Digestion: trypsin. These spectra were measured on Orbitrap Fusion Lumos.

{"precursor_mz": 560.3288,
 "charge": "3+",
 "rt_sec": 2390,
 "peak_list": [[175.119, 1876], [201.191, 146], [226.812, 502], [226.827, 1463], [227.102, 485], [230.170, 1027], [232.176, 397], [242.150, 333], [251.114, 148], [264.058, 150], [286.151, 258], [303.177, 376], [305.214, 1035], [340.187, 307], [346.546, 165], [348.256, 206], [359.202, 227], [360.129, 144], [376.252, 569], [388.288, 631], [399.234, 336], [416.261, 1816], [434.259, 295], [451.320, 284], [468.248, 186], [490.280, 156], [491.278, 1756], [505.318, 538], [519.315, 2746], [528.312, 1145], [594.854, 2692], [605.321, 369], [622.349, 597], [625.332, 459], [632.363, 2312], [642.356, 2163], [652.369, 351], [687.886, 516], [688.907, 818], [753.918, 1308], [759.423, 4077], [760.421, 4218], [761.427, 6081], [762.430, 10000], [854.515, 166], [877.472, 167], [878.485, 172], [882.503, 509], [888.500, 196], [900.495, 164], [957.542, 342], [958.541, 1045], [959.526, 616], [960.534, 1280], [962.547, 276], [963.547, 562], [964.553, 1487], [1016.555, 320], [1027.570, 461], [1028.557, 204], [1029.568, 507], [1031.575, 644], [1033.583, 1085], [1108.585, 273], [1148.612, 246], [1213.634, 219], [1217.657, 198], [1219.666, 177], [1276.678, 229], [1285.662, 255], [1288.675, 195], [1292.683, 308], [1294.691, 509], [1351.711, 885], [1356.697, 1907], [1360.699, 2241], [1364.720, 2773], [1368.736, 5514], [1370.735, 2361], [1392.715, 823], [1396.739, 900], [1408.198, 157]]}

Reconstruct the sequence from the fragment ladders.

Precursor record: m/z 560.3288 | charge 3+ | neutral mass 1677.965 Da.

Here is the y series, read from the C-terminus and starting from water plus a proton (19.018):
y1 175.119: +156.101 = R
y2 303.177: +128.058 = Q
y3 416.261: +113.084 = L/I
y5 642.356: +226.095 = tentatively E + P, order unknown
Remainder from the last y ion to MH+: 1036.62 = a gap of unknown composition

b series (read from the N-terminus; start 1.007, a proton):
b1 376.252: +375.245 = A with the terminal +304.21
b2 491.278: +115.026 = D
b3 605.321: +114.043 = N

Given the precursor mass, the b ion at 605.321 and the y ion at 642.356 break bonds that are 432.30 apart: K(+304.21)

That gives (tmtpro)-ADNK(tmtpro)[226.095]LQR; these steps do not settle the rest. Each L may be isoleucine.

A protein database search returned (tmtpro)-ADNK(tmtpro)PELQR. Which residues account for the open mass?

226.095 = PE (calculated 226.095)
Whole peptide: calculated 1677.966 Da, measured 1677.965.

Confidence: 0.99
Marked peaks: y1 175.119; y2-NH3 286.151; y2 303.177; cleaved tag 305.214; internal PEL 340.187; a1 348.256; b1 376.252; y3-NH3 399.234; y3 416.261; internal PELQ 468.248; b2 491.278; b4(2+) 519.315; y7(2+) 594.854; b3 605.321; y5-NH3 625.332; b6(2+) 632.363; y5 642.356; y8(2+) 652.369; b7(2+) 688.907